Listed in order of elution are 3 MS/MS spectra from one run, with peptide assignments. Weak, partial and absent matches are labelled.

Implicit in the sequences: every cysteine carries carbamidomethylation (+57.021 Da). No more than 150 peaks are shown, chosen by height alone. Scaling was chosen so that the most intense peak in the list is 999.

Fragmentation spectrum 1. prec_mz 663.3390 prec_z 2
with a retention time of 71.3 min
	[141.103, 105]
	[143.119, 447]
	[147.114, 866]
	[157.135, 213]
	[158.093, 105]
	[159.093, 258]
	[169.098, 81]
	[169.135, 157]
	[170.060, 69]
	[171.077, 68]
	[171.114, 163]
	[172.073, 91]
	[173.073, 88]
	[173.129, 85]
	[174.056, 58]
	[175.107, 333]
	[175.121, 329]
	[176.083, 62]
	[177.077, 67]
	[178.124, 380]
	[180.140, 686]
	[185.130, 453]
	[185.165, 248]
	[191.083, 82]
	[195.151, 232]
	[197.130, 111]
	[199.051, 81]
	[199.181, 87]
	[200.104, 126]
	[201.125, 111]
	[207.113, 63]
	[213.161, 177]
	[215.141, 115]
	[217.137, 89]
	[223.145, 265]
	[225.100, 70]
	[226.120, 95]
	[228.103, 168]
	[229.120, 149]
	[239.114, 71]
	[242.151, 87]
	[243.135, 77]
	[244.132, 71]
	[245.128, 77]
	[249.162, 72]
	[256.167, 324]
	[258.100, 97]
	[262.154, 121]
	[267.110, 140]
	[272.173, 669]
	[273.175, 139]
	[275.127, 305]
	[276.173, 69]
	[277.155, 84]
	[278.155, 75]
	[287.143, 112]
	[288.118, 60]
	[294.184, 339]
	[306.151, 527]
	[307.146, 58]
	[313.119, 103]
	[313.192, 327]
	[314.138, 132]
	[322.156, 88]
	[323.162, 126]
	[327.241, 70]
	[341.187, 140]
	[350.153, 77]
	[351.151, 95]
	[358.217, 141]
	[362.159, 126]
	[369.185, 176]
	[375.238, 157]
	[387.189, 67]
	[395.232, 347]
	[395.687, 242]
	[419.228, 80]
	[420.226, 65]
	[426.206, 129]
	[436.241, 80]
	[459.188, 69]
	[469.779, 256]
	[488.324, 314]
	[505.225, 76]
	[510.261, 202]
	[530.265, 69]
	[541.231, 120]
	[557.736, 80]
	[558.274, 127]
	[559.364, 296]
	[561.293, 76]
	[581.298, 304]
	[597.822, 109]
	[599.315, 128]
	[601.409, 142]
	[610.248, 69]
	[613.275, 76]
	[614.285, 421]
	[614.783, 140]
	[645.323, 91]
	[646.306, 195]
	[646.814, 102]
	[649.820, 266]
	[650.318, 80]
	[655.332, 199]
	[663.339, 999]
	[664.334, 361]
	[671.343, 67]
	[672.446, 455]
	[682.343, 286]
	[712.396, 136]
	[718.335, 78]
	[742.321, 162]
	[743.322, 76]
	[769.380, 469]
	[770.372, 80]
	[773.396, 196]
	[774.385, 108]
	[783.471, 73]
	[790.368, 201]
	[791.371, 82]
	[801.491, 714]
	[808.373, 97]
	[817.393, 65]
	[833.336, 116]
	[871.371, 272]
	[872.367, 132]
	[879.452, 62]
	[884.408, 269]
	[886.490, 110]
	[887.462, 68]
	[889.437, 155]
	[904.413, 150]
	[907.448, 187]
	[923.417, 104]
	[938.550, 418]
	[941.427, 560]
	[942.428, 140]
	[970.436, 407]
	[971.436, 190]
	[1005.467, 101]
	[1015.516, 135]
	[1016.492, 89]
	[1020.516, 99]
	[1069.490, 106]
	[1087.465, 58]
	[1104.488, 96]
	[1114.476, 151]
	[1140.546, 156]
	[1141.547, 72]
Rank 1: LAAVVEESYMGR as its M+1 isotope
Posterior probability: 90%
Mods: none
Monoisotopic mass: 1323.6493 Da
From protein: Serpin-6 (100126553, A8IE37)
Taxon: Bombyx mori
Neutral mass: 1324.663 Da (M+1 peak)
Peak assignments: {"157.135": "a2", "158.093": "y1-NH3", "175.121": "y1", "185.130": "b2", "256.167": "b3", "613.275": "y5", "712.396": "b7", "742.321": "y6", "743.322": "y6 isotope", "871.371": "y7", "872.367": "y7 isotope", "970.436": "y8", "971.436": "y8 isotope", "1069.490": "y9", "1140.546": "y10", "1141.547": "y10 isotope"}

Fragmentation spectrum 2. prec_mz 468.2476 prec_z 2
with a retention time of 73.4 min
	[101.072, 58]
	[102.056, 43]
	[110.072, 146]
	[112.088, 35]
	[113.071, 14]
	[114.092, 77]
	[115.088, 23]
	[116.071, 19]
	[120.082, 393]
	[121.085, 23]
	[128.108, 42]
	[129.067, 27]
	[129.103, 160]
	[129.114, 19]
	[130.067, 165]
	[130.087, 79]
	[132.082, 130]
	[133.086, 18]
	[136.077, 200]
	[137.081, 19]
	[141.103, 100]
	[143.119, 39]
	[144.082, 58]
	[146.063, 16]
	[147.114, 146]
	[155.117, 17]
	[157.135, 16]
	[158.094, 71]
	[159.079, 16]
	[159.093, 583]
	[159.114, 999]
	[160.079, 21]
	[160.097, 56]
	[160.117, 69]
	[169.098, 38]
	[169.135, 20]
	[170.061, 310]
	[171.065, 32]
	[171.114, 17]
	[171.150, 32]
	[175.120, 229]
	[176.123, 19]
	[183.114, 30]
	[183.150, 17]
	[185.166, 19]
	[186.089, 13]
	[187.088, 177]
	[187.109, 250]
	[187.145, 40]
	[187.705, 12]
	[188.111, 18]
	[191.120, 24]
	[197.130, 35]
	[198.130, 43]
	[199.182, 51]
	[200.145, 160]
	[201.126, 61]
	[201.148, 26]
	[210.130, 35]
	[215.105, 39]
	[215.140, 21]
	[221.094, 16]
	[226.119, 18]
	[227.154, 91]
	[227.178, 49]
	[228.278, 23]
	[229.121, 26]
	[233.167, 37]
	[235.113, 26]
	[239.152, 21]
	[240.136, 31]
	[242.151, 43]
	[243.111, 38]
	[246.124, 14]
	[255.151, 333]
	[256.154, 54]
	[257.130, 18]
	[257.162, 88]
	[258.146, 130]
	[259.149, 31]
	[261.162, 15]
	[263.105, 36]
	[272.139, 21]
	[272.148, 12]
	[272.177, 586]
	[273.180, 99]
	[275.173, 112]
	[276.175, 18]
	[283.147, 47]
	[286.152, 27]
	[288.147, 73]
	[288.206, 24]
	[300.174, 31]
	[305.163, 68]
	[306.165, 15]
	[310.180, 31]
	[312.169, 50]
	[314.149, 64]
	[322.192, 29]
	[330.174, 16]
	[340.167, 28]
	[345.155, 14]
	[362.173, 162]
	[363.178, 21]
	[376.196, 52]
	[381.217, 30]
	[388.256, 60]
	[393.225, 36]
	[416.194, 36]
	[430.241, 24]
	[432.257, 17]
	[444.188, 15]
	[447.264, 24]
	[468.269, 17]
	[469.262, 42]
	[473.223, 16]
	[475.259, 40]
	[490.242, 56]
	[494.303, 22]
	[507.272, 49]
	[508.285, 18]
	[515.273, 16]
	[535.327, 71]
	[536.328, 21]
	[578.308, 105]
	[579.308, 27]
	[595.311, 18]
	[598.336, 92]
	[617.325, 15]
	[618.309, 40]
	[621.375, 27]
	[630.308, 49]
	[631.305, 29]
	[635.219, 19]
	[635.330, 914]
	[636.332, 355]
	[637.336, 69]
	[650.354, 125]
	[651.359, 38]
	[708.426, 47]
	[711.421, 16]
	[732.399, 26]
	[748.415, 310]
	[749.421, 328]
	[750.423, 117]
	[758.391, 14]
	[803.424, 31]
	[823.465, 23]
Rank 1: WIGANAFR as its M+1 isotope
Posterior probability: 90%
Mods: none
Monoisotopic mass: 933.4821 Da
Neutral mass: 934.481 Da (M+1 peak)
Peak assignments: {"112.088": "imm(R-NH3)", "120.082": "imm(F)", "121.085": "imm(F) isotope", "129.114": "imm(R)", "158.094": "y1-NH3", "159.093": "imm(W)", "160.097": "imm(W) isotope", "175.120": "y1", "176.123": "y1 isotope", "242.151": "int. IGA", "243.111": "int. GAN", "272.177": "a2", "273.180": "a2 isotope", "300.174": "b2", "305.163": "y2-NH3", "306.165": "y2-NH3 isotope", "314.149": "int. GANA", "322.192": "y2", "376.196": "y3-NH3", "393.225": "y3", "490.242": "y4-NH3", "507.272": "y4", "578.308": "y5", "579.308": "y5 isotope", "618.309": "y6-NH3", "635.330": "y6", "636.332": "y6 isotope", "637.336": "y6 2nd isotope", "748.415": "y7", "749.421": "y7 isotope", "750.423": "y7 2nd isotope"}

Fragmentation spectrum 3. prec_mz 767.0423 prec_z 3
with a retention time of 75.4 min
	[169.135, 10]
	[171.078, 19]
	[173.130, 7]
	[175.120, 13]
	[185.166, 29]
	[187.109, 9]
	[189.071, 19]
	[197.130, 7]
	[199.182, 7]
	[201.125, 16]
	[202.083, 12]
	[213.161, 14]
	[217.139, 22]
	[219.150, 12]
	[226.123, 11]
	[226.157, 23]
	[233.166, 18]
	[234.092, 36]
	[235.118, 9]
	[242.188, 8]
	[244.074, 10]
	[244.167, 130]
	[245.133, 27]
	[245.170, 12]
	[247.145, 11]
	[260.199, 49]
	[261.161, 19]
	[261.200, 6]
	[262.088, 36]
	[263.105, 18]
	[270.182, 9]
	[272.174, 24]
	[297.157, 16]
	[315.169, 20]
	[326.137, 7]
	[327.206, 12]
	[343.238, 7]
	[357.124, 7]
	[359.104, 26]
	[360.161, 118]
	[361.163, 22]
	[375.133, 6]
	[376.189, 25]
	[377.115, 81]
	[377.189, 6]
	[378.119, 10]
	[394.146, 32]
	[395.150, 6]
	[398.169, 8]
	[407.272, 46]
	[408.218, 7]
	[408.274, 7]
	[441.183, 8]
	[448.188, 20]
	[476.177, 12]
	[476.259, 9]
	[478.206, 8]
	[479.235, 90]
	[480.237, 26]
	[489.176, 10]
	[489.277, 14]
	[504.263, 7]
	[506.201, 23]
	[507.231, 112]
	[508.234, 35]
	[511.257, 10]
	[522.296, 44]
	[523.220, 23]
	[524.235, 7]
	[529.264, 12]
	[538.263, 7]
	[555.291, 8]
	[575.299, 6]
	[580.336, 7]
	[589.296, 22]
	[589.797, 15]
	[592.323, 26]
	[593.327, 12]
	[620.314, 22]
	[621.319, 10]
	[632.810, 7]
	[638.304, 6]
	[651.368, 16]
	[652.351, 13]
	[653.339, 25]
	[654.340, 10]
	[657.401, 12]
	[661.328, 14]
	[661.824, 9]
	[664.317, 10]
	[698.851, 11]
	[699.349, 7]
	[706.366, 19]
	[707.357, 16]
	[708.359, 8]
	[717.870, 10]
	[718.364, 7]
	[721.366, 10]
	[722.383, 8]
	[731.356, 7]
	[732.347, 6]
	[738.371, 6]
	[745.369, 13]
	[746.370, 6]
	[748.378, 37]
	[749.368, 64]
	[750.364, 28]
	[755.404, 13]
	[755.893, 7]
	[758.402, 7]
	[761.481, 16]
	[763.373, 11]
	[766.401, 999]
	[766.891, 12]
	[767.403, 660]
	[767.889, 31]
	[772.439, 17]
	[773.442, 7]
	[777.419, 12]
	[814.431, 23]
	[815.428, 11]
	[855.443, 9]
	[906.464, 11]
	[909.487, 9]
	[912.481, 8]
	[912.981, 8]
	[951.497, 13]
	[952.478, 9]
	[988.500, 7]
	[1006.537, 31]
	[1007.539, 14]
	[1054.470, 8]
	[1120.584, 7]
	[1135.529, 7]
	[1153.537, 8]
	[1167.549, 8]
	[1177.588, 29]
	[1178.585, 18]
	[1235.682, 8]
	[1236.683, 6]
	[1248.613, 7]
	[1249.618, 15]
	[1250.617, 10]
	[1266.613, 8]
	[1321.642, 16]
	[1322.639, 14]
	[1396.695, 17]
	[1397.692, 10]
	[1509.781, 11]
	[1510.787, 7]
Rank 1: CTDVNSIIFENPHSGEK[Formyl]VPK
Posterior probability: 65%
Other candidates: CTDVNSIIFENPHS[Formyl]GEKVPK - 25%
Positional isomers that this scan does not fully resolve.
Neutral mass: 2298.105 Da
Peak assignments (best match): {"226.157": "y2-H2O", "234.092": "a2", "244.074": "b2-H2O", "244.167": "y2", "245.170": "y2 isotope", "262.088": "b2", "297.157": "int. NSI-H2O", "315.169": "int. NSI", "343.238": "y3", "359.104": "b3-H2O", "377.115": "b3", "378.119": "b3 isotope", "478.206": "int. ENPH", "698.851": "y12++", "699.349": "y12++ isotope", "755.404": "y7-NH3", "855.443": "y15++", "909.487": "y8", "912.481": "y16++", "912.981": "y16++ isotope", "1006.537": "y9", "1007.539": "y9 isotope", "1120.584": "y10", "1249.618": "y11", "1250.617": "y11 isotope", "1396.695": "y12", "1397.692": "y12 isotope", "1509.781": "y13", "1510.787": "y13 isotope"}

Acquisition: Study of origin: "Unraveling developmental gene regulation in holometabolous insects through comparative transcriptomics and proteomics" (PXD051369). This sample is of Bombyx mori origin. Digested with trypsin. Instrument = Orbitrap Exploris 480; fragmentation = HCD.